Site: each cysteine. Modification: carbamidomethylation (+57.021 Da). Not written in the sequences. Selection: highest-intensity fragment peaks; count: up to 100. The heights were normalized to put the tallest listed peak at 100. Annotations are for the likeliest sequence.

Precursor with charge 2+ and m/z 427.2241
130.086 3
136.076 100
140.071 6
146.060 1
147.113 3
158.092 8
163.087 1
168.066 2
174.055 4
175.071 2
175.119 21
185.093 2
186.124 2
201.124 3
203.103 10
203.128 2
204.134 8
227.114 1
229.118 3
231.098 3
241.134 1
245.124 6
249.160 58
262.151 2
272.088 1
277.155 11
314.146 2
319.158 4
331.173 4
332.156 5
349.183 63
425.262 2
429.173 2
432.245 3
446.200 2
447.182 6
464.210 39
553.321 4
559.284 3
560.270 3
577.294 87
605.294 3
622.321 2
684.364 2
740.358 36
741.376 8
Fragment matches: 136.076 immonium Y | 158.092 y1-NH3 | 175.071 internal SS | 175.119 y1 | 201.124 internal ID-CO | 229.118 internal ID | 245.124 y2-NH3 | 249.160 a2 | 262.151 y2 | 277.155 b2 | 331.173 y3-H2O | 332.156 y3-NH3 | 349.183 y3 | 446.200 y4-H2O | 447.182 y4-NH3 | 464.210 y4 | 559.284 y5-H2O | 560.270 y5-NH3 | 577.294 y5 | 740.358 y6
Leading candidate: LYIDSSR (99%)
Modified residues: none
Molecular formula: C37H60N10O13
Monoisotopic mass: 852.4341 Da
Precursor mass error: -0.6 ppm
Matched intensity: 85%
Bond coverage: 6 of 6
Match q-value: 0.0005
Protein match: L-dopachrome isomerase (KK1_003792, A0A151SRS7)
Position in protein: 89-95
Measured neutral mass: 852.434 Da

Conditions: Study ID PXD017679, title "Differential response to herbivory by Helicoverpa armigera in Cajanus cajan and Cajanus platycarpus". Species: Cajanus cajan. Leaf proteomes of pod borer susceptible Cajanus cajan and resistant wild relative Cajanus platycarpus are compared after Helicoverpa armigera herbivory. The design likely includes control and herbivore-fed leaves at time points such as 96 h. Conditions of this sample: material: leaf. Digested with trypsin. Acquired on Q Exactive HF.